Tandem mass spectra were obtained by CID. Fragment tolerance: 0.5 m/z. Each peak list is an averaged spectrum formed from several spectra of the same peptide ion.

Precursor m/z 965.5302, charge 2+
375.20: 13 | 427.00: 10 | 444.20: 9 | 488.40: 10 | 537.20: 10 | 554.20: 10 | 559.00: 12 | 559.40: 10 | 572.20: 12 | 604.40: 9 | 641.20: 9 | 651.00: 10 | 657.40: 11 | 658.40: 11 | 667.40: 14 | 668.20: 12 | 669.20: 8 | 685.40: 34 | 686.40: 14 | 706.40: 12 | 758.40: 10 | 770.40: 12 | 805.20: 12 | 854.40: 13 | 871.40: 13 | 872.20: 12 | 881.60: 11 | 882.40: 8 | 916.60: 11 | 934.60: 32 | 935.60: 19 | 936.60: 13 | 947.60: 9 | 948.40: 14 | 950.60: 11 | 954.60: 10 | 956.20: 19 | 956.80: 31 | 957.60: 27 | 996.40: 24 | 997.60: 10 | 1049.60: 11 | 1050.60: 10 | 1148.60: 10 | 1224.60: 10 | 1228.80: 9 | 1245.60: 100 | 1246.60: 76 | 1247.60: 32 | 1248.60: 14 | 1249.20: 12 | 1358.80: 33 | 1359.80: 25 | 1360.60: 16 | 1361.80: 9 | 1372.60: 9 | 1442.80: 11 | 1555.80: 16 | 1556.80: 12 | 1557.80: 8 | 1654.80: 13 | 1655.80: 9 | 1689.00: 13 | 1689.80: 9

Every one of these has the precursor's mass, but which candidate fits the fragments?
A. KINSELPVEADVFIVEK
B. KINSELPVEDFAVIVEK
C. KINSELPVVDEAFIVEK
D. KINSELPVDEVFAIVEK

D
For the b and y ions, the match counts are 13 for A, 15 for B, 16 for C and 19 for D.

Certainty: 0.99
Identified fragments: 375.20 y3, 488.40 y4, 554.20 b5-H2O, 559.40 y5, 572.20 b5, 657.40 a6, 667.40 b6-H2O, 685.40 b6, 686.40 b6 iso1, 706.40 y6, 881.60 b8, 934.60 y8, 935.60 y8 iso1, 956.80 p-H2O(2+), 996.40 b9, 997.60 b9 iso1, 1049.60 y9, 1148.60 y10, 1224.60 b11, 1245.60 y11, 1246.60 y11 iso1, 1358.80 y12, 1359.80 y12 iso1, 1442.80 b13, 1555.80 b14, 1556.80 b14 iso1, 1654.80 b15, 1655.80 b15 iso1, 1689.00 y15, 1689.80 y15 iso1